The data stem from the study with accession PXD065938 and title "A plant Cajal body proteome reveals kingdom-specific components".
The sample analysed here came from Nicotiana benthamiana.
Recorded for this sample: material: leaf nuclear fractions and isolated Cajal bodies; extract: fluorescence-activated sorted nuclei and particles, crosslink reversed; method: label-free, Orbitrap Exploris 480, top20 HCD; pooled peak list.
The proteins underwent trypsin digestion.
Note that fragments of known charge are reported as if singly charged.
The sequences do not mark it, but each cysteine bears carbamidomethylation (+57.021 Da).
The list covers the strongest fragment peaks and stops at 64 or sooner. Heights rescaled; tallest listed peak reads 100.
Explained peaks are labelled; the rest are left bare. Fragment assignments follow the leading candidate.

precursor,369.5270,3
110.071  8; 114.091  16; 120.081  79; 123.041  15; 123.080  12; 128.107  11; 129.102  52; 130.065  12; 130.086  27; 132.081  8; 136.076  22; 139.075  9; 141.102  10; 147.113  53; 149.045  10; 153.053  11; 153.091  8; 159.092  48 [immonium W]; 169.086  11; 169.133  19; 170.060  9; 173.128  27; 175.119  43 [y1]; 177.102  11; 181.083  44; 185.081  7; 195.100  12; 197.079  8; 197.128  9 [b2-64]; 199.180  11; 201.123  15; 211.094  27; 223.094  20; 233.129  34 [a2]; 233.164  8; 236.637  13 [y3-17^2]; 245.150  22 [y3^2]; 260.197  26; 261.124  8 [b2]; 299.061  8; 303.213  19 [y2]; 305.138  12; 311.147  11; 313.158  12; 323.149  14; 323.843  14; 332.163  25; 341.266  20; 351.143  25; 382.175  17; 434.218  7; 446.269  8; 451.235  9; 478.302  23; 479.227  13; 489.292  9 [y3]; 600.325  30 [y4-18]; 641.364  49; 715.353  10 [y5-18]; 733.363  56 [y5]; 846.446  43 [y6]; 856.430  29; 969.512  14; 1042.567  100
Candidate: M(+15.99)ILDEWKR
Posterior probability: 99%
Lower-ranked matches: n/a
Modified residues: oxidation on M1
Molecular formula: C49H79N13O14S
Calculated mass: 1105.5590 Da
Matched intensity: 25%
Cleavages seen: 5 of 7
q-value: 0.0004
Measured neutral mass: 1105.559 Da